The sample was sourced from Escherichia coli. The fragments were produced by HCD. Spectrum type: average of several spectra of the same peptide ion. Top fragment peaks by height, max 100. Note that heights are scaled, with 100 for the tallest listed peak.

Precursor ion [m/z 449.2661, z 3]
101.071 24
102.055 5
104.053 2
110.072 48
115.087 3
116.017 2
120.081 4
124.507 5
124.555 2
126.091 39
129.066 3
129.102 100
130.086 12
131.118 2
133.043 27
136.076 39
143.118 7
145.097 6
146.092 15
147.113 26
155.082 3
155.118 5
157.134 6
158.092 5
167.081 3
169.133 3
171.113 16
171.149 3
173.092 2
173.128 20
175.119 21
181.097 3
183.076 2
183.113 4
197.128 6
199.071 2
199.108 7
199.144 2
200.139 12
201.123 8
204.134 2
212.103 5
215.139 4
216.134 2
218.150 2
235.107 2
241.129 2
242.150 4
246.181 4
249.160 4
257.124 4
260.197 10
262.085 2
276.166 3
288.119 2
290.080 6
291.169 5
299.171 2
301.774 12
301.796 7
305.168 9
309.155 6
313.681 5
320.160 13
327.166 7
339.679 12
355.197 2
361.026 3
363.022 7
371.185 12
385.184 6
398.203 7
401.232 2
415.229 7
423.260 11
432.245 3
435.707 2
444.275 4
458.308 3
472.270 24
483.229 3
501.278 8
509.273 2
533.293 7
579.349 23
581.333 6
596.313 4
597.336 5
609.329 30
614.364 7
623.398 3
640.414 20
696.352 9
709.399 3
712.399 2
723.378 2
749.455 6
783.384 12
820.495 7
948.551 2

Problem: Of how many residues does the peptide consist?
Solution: The peptide is 12 residues long.

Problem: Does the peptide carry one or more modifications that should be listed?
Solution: Yes, as follows: acetylation on K7.

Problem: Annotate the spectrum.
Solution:
immonium Q	101.071
immonium K(ac)-NH3	126.091
y1-H2O+	129.102
y1-NH3+	130.086
immonium Y	136.076
immonium K(ac)	143.118
y1+	147.113
b2-NH3+	183.113
b2+	200.139
y2+	260.197
b6++	299.171
y3+	423.260
b5-NH3+	509.273
y5+	579.349
b6+	597.336
y6+	749.455
y7+	820.495
y8+	948.551

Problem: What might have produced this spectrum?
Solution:
1) AKPTQAK[Acetyl]GVYIK 99%

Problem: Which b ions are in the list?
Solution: b2 and b6.

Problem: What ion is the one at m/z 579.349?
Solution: It is y5+ at m/z 579.349: the last 5 residues (GVYIK), charge 1+.

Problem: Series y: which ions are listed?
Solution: y1, y2, y3, y5, y6, y7 and y8.